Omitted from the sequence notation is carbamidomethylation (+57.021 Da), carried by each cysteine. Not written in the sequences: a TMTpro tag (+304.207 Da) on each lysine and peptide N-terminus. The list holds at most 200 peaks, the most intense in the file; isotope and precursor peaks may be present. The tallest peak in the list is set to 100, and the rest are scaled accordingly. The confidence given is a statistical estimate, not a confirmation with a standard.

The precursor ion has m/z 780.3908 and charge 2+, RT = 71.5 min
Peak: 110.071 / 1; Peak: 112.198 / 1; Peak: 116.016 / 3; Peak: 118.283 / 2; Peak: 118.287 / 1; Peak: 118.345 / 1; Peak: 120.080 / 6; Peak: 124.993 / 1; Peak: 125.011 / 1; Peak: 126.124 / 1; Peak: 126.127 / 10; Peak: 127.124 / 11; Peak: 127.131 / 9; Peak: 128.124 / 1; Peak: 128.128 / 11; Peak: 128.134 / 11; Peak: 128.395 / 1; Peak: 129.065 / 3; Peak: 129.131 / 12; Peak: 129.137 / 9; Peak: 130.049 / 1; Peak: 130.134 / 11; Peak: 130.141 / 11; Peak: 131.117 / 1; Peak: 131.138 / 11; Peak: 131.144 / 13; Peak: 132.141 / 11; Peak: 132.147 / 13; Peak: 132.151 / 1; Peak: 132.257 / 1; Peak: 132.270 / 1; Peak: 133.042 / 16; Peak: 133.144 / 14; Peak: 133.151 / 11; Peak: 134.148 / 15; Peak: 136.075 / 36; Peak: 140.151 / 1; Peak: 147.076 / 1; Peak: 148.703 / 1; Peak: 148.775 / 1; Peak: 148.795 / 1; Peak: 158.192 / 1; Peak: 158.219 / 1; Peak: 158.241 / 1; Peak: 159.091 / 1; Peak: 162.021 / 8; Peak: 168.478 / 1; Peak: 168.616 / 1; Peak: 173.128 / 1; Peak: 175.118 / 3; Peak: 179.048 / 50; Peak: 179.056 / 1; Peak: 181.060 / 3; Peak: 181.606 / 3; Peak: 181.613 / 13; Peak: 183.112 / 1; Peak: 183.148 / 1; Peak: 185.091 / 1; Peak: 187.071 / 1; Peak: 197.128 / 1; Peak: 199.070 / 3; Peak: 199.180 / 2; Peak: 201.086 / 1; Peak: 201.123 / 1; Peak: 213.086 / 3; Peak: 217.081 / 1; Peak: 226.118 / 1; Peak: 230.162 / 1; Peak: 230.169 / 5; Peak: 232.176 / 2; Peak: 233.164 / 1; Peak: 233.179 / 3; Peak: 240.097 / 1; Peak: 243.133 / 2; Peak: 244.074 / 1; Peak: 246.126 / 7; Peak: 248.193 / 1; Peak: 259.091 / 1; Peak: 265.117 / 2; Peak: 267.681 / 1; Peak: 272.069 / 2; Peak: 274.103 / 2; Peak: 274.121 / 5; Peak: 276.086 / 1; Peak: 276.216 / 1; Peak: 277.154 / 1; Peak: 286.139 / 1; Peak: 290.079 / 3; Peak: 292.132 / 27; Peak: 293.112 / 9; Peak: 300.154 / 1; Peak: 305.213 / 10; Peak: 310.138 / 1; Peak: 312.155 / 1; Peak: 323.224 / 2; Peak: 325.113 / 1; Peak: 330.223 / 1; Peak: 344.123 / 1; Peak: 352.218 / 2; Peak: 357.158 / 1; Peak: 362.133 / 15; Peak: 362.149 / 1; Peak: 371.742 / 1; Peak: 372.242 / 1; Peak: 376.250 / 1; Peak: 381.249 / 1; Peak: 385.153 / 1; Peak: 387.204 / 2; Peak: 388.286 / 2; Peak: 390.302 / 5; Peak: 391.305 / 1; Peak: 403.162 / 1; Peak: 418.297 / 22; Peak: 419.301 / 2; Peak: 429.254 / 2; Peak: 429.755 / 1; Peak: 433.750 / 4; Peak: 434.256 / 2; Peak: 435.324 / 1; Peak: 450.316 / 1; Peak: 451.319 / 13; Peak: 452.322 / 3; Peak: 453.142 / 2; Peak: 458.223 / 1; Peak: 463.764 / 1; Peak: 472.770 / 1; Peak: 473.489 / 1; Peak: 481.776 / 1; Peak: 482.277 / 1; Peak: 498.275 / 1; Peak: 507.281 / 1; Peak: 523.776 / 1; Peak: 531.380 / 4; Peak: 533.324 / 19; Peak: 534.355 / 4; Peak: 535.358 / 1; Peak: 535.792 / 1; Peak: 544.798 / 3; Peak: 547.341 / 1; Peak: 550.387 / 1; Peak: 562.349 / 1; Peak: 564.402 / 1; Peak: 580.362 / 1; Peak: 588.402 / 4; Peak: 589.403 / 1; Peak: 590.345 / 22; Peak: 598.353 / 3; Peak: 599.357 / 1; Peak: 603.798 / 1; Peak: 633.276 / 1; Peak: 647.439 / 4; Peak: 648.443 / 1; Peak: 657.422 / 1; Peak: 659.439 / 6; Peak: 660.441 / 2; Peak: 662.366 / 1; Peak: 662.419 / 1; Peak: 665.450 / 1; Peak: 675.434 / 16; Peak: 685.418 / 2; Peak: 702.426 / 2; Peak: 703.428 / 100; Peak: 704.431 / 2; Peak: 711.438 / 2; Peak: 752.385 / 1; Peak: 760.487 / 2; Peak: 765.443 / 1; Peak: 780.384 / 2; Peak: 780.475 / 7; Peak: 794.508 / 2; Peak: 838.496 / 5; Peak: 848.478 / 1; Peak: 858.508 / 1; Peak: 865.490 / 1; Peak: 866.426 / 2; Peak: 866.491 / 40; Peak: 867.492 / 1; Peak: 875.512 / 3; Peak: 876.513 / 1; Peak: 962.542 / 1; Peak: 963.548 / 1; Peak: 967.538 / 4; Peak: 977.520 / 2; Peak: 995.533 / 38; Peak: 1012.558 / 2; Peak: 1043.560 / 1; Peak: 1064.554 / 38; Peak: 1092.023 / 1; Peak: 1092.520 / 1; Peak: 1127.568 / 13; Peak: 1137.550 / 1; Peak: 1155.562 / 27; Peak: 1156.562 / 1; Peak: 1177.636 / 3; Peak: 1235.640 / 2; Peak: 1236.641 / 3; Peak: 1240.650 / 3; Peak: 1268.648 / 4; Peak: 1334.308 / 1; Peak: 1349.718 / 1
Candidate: LDGLYECILC
Estimated confidence: confident, 99%
PTMs: only the fixed ones
Formula: C62[13C]7H111N13[15N]2O21S2
Calculated monoisotopic mass: 1558.7696 Da
Mass error: -1.6 ppm
Cleavages seen: 9 of 9
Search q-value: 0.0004
Taxon: Homo sapiens
Residues whose order the peaks leave open: none
Labelled peaks: 703.428: b4 | 179.048: y1 | 866.491: b5 | 995.533: b6 | 136.075: imm. Y | 292.132: y2 | 1155.562: b7 | 590.345: b3 | 418.297: b1 | 533.324: b2 | 133.042: imm. C(cam) | 675.434: a4 | 134.148: tag reporter | 133.144: tag reporter | 132.147: tag reporter | 1127.568: a7 | 131.144: tag reporter | 129.131: tag reporter | 132.141: tag reporter | 127.124: tag reporter | 128.134: tag reporter | 130.141: tag reporter | 131.138: tag reporter | 133.151: tag reporter | 128.128: tag reporter | 130.134: tag reporter | 305.213: cleaved tag | 126.127: tag reporter | 129.137: tag reporter | 127.131: tag reporter | 293.112: YE internal | 390.302: a1 | 838.496: a5 | 274.121: y2-H2O | 1268.648: b8 | 967.538: a6 | 290.079: EC internal | 1240.650: a8 | 685.418: b4-H2O | 453.142: YEC internal | 272.069: EC-H2O internal | 265.117: YE-CO internal | 780.384: p++ | 419.301: b1 M+1 | 387.204: y3-H2O | 704.431: b4 M+1 | 977.520: b6-H2O | 562.349: a3 | 867.492: b5 M+1 | 132.151: tag reporter | 848.478: b5-H2O | 1156.562: b7 M+1 | 385.153: ECI-H2O internal | 1137.550: b7-H2O | 391.305: a1 M+1 | 128.124: tag reporter | 277.154: LY internal | 126.124: tag reporter | 403.162: ECI internal | 286.139: DGL internal

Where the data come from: organism=Homo sapiens. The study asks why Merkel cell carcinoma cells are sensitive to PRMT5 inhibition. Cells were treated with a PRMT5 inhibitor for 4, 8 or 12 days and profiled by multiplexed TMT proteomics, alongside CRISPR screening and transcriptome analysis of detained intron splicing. Digestion enzyme: trypsin. Setup: Orbitrap Eclipse, HCD.